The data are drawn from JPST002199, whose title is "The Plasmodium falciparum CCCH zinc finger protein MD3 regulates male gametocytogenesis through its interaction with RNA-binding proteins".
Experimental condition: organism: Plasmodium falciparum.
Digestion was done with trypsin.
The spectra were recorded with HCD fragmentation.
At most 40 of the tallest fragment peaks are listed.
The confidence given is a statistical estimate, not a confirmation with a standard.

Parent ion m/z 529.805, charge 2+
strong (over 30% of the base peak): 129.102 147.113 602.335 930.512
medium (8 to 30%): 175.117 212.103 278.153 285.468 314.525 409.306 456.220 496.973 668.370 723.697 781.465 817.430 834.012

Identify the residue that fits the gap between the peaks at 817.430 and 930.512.
The gap amounts to 113.082; the matching residue is leucine or isoleucine (L/I) at residue mass 113.084.

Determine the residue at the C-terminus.
That is lysine (K).

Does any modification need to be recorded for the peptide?
None.

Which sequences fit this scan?
KLTNPNIMK [high]

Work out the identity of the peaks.
129.102 [y1-H2O+]; 147.113 [y1+]; 212.103 [int. NP]; 278.153 [y2+]; 602.335 [y5+]; 668.370 [b6+]; 781.465 [b7+]; 817.430 [y7+]; 930.512 [y8+]

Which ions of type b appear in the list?
b6 and b7.

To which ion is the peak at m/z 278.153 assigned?
m/z 278.153, ion y2+, the last 2 residues (MK), charge 1+.

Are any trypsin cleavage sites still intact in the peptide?
Cleavage was missed after K1, for a total of 1.